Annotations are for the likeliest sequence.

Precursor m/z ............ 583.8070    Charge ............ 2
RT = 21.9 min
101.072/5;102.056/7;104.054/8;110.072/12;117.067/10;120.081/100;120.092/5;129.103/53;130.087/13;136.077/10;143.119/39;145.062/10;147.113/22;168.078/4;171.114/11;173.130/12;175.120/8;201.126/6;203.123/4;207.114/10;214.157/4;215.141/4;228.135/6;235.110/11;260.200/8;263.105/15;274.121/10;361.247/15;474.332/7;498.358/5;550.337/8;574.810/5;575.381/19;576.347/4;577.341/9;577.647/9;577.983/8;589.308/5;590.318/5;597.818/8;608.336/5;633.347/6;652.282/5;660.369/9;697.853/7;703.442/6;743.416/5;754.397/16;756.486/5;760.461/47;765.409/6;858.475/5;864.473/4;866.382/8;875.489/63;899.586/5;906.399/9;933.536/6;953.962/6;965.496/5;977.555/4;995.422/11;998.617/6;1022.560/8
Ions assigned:
147.113: y1
260.200: y2
361.247: y3
474.332: y4
575.381: y5
703.442: y6
760.461: y7
875.489: y8
1022.560: y9
145.062: b2
129.103: y1-H2O
130.087: y1-NH3
274.121: b3-H2O
117.067: a2
574.810: prec-H2O 2+
207.114: int SF-CO
215.141: int TL
235.110: int SF
263.105: int FD
101.072: Q immonium
120.081: F immonium
Candidate sequences:
* GSFDGQTLTLK (0.99)
Mods: none
Monoisotopic mass: 1165.5979 Da
Intensity explained: 57%
Bond coverage: 9 of 10
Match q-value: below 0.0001
From protein: Alpha-glucosidase 2 (DEACI_0580, A0A8S0W849)
Location: 713-723
Species: Acididesulfobacillus acetoxydans
Observed mass: 1165.599 Da

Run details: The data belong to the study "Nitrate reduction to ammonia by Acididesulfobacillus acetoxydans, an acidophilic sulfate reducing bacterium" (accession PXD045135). The sample was obtained from Acididesulfobacillus acetoxydans. Conditions of this sample: strain: DSM 29876; material: cells; medium: anoxic basal medium with glycerol and yeast extract; time: mid-exponential phase; treatment: nitrate as electron acceptor (20 mM nitrate). enzyme=trypsin. Data were collected with HCD fragmentation on Orbitrap Exploris 480.